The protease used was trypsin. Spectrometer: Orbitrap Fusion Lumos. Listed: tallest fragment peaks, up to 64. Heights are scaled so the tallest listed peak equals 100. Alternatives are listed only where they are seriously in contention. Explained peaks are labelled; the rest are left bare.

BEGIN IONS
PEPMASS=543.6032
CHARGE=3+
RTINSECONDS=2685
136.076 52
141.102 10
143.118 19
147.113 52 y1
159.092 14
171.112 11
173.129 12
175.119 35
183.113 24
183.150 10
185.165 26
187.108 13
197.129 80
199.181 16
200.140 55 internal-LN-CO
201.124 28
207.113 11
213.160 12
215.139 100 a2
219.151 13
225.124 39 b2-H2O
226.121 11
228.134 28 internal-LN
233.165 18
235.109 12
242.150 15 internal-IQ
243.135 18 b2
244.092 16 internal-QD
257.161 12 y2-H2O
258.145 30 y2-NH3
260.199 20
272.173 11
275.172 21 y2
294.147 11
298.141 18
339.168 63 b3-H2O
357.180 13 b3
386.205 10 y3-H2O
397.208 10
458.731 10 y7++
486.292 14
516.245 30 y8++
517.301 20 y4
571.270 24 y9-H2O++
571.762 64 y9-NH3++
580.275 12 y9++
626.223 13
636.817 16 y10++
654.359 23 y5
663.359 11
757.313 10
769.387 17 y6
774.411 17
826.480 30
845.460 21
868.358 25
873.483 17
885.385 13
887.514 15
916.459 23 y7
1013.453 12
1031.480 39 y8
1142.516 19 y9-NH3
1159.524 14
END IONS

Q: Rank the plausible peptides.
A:
1) ELNIQDFDHLEQK: 99%

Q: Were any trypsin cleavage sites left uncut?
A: Zero.

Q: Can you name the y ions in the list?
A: y1, y2, y4, y5, y6, y7, y8, y9 and y10.

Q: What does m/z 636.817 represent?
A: m/z 636.817 is y10++: the last 10 residues (IQDFDHLEQK), charge 2+.